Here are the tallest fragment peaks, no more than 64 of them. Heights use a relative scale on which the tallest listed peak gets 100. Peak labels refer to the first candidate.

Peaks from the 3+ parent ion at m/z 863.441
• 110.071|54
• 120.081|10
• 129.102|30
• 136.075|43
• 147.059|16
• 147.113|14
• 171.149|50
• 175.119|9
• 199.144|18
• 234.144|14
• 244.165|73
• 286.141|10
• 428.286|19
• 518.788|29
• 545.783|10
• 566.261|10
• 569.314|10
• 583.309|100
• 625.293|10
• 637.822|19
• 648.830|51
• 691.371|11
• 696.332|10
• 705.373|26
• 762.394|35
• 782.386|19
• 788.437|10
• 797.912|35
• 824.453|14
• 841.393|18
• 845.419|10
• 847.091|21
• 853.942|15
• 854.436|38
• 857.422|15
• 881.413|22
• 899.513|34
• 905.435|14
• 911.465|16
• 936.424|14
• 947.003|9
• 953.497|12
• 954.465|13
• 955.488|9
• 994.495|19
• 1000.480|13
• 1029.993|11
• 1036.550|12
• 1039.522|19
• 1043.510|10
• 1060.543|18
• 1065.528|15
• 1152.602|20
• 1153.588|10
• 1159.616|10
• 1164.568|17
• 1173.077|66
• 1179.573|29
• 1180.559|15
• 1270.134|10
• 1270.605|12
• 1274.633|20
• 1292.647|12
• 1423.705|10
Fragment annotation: y1 +K 147.113; y2 +P 244.165; y5 +HED 625.293; y6 +A 696.332; y8 +NA 881.413; y9 +L 994.495; y10 +A 1065.528; y11 +N 1179.573; y12 +L 1292.647; y13 +M 1423.705; b8 899.513; b9^2 +H 518.788; b10^2 +E 583.309; b11^2 +M 648.830; b12^2 +L 705.373; b13^2 +N 762.394; b14^2 +A 797.912; b16^2 +LN 911.465; b17^2 +A 947.003; b21^2 1173.077; y1-H2O 129.102; y12-H2O^2 637.822; b21-NH3^2 1164.568; immonium H 110.071; immonium F 120.081
Putative peptide: NAFRPLTVHEMLNALNAAHEDPK
Estimated confidence: 99%
Mods: none | Chemical formula: C113H178N34O34S | Calculated mass: 2587.2965 Da | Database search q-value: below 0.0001 | Taxon: Akkermansia muciniphila | Measured neutral mass: 2587.301 Da

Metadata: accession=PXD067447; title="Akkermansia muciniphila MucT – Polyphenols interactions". Material from Akkermansia muciniphila ATCC BAA-835 was analysed. The enzyme used for digestion was trypsin. Acquisition details: instrument Orbitrap Exploris 480, fragmentation HCD.